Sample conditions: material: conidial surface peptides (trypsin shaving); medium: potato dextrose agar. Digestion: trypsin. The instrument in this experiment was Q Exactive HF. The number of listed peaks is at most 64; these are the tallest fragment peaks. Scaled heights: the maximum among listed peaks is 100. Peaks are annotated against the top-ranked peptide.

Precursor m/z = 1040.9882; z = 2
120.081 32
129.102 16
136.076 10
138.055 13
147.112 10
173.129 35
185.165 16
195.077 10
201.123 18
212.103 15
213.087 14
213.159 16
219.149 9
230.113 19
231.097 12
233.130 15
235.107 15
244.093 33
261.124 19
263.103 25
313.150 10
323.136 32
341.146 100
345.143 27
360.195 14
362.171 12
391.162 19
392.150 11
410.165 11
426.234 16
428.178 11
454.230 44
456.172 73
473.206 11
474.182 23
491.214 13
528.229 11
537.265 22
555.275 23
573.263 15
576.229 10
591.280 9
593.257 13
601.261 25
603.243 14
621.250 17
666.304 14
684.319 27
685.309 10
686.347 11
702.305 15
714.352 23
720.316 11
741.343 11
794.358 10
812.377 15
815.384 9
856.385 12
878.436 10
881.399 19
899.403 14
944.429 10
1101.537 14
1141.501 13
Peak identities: 120.081 (imm. F); 136.076 (imm. Y); 212.103 (internal PGG); 213.087 (b2-18); 231.097 (b2); 244.093 (internal GGE); 341.146 (b3-18); 362.171 (internal DFV); 391.162 (internal QDF); 454.230 (internal PGGEI); 456.172 (b4-18); 474.182 (b4); 555.275 (internal PGGEIT); 593.257 (a5); 601.261 (internal PYPGGE); 603.243 (b5-18); 621.250 (b5); 702.305 (b6-18); 720.316 (b6); 1101.537 (y12)
Rank 1: ETQDFVPYPGGEITEGASLA
Probability: 0.90
Modified residues: none | Theoretical neutral mass: 2079.9637 Da | Measured neutral mass: 2079.962 Da | Order taken from the database: E1-T2, Q3-D4, P7-Y8, P9-A20